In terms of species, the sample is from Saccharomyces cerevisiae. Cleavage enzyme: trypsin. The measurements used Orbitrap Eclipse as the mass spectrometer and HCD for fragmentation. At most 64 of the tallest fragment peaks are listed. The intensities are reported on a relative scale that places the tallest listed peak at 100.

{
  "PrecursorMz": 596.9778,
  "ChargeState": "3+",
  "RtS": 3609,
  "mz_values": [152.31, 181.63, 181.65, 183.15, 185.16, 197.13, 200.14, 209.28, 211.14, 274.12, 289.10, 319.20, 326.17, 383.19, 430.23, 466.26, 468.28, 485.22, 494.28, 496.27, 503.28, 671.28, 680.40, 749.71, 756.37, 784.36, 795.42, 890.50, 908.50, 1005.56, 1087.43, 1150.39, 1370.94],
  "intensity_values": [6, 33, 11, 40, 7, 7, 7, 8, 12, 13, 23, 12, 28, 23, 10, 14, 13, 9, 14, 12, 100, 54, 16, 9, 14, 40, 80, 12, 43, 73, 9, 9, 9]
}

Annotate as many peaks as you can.
internal LP-CO = 183.15; internal PV = 197.13; y2-H2O = 200.14; internal LP = 211.14; b2 = 289.10; y3 = 319.20; internal PVE = 326.17; internal PVEG = 383.19; y4 = 466.26; b4 = 485.22; y9-H2O++ = 494.28; internal PVEGL = 496.27; y9++ = 503.28; b6 = 671.28; y6 = 680.40; a7 = 756.37; b7 = 784.36; y7 = 795.42; y8-H2O = 890.50; y8 = 908.50; y9 = 1005.56

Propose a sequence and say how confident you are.
C(+57.02)QPVEGLPLDTLFTAK (0.99)

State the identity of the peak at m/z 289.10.
The ion observed at m/z 289.10 is b2. It represents the first 2 residues (CQ), charge 1+.

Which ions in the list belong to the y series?
y3, y4, y6, y7, y8 and y9.

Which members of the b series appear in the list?
b2, b4, b6 and b7.

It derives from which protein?
Diacylglycerol pyrophosphate phosphatase 1 (DPP1, Q05521), residues 132 to 147.